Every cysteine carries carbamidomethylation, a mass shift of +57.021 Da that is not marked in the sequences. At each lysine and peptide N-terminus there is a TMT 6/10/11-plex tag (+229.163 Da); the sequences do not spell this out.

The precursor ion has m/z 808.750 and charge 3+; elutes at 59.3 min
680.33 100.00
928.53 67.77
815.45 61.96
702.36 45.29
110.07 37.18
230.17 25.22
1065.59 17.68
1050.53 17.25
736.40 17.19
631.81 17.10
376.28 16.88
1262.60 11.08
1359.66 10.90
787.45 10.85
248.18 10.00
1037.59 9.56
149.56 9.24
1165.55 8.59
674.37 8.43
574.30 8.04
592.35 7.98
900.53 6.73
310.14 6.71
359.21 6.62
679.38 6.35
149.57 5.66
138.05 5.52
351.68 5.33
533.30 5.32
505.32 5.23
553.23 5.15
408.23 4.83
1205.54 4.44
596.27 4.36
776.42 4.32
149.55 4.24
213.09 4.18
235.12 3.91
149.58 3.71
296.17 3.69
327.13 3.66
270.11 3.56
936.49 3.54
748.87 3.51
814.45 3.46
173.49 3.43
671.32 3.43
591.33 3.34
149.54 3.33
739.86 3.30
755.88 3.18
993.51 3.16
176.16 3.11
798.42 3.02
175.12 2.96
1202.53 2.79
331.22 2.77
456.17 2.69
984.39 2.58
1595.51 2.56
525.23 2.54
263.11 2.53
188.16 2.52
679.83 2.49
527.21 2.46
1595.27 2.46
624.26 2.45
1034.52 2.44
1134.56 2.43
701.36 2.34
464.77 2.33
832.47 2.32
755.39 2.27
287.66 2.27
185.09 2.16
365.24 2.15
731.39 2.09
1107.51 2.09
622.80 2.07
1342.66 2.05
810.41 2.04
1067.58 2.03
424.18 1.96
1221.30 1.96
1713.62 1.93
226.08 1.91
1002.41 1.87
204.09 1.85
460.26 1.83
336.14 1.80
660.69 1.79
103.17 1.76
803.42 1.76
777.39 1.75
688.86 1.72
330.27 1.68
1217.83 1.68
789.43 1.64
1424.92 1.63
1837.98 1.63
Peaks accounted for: 110.07 = imm(H), 185.09 = int(PD-CO), 213.09 = int(PD), 230.17 = tag ion, 235.12 = int(HP), 270.11 = int(PDG), 310.14 = int(PPD), 327.13 = int(PDGG), 331.22 = a1+, 359.21 = b1+, 376.28 = y1+, 424.18 = int(PPDGG), 456.17 = int(PDGGE), 460.26 = b2+, 505.32 = y2+, 527.21 = int(PDGGEA), 533.30 = b7++, 553.23 = int(PPDGGE), 574.30 = b3+, 592.35 = y3+, 622.80 = y11-H2O++, 631.81 = y11++, 671.32 = y12-H2O++, 674.37 = a4+, 679.38 = y4+, 680.33 = y12++, 702.36 = b4+, 736.40 = y5+, 739.86 = y13-H2O++, 748.87 = y13++, 787.45 = a5+, 789.43 = y6-H2O+, 798.42 = b5-NH3+, 815.45 = b5+, 900.53 = a6+, 928.53 = b6+, 936.49 = y7+, 993.51 = y8+, 1037.59 = a7+, 1050.53 = y9+, 1065.59 = b7+, 1165.55 = y10+, 1262.60 = y11+, 1359.66 = y12+
Candidates, best first:
* ETNQLLHPPDGGEAGSSEK [0.99]
Mods: only the fixed ones; Elemental formula: C97[13C]8H168N26[15N]2O37; Monoisotopic mass: 2423.2334 Da; Intensity explained: 78%; From protein: Sarcalumenin (SRL, F1RK48); Residues whose order the peaks leave open: E13-A14

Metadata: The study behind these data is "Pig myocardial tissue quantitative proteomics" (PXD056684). The sample was obtained from Sus scrofa domesticus. The sample: strain: Large White; material: myocardial tissue. The peptides result from digestion with trypsin. Instrument: Orbitrap Fusion, HCD.